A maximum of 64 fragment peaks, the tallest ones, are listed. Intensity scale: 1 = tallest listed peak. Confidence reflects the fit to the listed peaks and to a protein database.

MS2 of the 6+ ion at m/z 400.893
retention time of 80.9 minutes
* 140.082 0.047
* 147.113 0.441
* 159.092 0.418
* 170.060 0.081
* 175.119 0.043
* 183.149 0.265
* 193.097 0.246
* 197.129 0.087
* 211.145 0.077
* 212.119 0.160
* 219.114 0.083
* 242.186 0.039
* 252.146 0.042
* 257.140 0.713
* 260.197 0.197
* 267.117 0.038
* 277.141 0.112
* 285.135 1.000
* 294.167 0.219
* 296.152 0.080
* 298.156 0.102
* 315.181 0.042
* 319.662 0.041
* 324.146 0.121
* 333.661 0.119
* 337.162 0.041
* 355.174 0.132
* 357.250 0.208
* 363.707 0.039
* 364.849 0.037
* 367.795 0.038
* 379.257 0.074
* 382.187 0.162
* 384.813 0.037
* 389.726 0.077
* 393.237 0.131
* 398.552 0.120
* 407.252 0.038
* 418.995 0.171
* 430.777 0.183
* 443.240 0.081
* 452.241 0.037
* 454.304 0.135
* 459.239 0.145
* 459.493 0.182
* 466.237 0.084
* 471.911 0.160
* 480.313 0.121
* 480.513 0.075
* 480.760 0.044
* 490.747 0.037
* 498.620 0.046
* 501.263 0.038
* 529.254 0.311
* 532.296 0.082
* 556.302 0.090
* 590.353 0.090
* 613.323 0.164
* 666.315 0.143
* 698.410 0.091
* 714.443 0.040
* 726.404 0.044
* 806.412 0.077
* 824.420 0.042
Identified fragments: 147.113 is y(1), 159.092 is immonium W, 183.149 is int(LP-CO), 211.145 is int(LP), 242.186 is y(2)-H2O, 257.140 is a(2), 260.197 is y(2), 285.135 is b(2), 294.167 is int(HR), 296.152 is int(HW-CO), 315.181 is int(WK), 324.146 is int(HW), 333.661 is b(5)++, 357.250 is y(3), 382.187 is b(3), 393.237 is int(VHR), 407.252 is int(HRL), 430.777 is y(7)++, 443.240 is int(WKQ), 452.241 is int(HWK), 454.304 is y(4), 480.313 is y(8)++, 490.747 is b(7)++, 501.263 is a(4), 529.254 is b(4), 556.302 is int(YVHR), 590.353 is y(10)++, 666.315 is b(5), 824.420 is int(PFHWKQ)
Suggested sequence: HFPFHWKQIGYVHRLPPLK (0.99)
Elemental formula: C119H170N32O22 | Calculated monoisotopic mass: 2399.3167 Da | Share of listed intensity explained: 64% | Backbone bonds with an ion: 12 of 18 | Protein match: Histidine-rich glycoprotein (hrg, A0A915VF08) | Position in protein: 431-449 | Species: Equus caballus | Measured neutral mass: 2399.314 Da | Residues whose order the peaks leave open: H1-F2, W6-K7, Q8-I9, G10-Y11, H13-L15

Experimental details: Sample source (organism): Equus caballus. The proteins underwent trypsin digestion. Fragmentation was done with HCD.